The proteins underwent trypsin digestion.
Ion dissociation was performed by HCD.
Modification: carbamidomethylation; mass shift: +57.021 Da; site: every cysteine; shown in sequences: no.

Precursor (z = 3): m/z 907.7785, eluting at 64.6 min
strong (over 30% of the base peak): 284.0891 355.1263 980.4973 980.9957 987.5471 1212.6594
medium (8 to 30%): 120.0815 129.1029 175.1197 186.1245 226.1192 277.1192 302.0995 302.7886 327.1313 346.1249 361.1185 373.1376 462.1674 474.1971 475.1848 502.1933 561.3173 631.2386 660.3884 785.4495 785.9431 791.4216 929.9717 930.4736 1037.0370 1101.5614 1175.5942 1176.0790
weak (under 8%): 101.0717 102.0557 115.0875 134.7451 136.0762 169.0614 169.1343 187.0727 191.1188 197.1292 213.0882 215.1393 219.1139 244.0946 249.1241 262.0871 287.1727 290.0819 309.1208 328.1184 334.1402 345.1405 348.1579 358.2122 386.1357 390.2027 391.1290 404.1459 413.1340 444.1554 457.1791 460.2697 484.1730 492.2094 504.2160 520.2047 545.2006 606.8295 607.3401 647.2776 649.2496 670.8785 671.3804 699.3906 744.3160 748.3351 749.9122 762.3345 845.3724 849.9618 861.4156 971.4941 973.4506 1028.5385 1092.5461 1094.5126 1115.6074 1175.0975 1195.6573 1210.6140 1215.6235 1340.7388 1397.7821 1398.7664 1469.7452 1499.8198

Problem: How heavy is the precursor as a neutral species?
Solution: That works out to 2720.314 Da: (m/z − 1.00728) × 3.

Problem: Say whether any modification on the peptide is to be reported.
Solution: No, none to report.

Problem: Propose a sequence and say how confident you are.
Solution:
  EGDAFELTCEATGKPQPVMVTWVR (high)

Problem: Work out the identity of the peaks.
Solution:
101.0717,Q immonium
102.0557,a1+
120.0815,F immonium
169.0614,b2-H2O+
169.1343,PV-CO internal
175.1197,y1+
186.1245,GK internal
187.0727,b2+
191.1188,AF-CO internal
197.1292,PV internal
215.1393,LT internal
219.1139,AF internal
226.1192,PQ internal
244.0946,GDA internal
249.1241,FE-CO internal
262.0871,TC internal
277.1192,FE internal
284.0891,b3-H2O+
287.1727,TGK internal
290.0819,CE internal
302.0995,b3+
334.1402,DAF internal
345.1405,a4+
348.1579,AFE internal
355.1263,b4-H2O+
358.2122,ATGK internal
361.1185,CEA internal
373.1376,b4+
390.2027,FEL internal
391.1290,TCE internal
460.2697,y3+
462.1674,TCEA internal
492.2094,a5+
502.1933,b5-H2O+
504.2160,ELTC internal
520.2047,b5+
561.3173,y4+
606.8295,y10++
631.2386,b6-H2O+
649.2496,b6+
660.3884,y5+
670.8785,y11++
671.3804,y11++ 13C
699.3906,y12++
744.3160,b7-H2O+
749.9122,y13++
762.3345,b7+
791.4216,y6+
845.3724,b8-H2O+
849.9618,y15++
929.9717,y16++
930.4736,y16++ 13C
971.4941,y17-H2O++
980.4973,y17++
980.9957,y17++ 13C
987.5471,y8+
1028.5385,y18-NH3++
1037.0370,y18++
1092.5461,y19-H2O++
1101.5614,y19++
1115.6074,y9+
1175.0975,y20++
1175.5942,y20++ 13C
1210.6140,y21++
1212.6594,y10+
1397.7821,y12+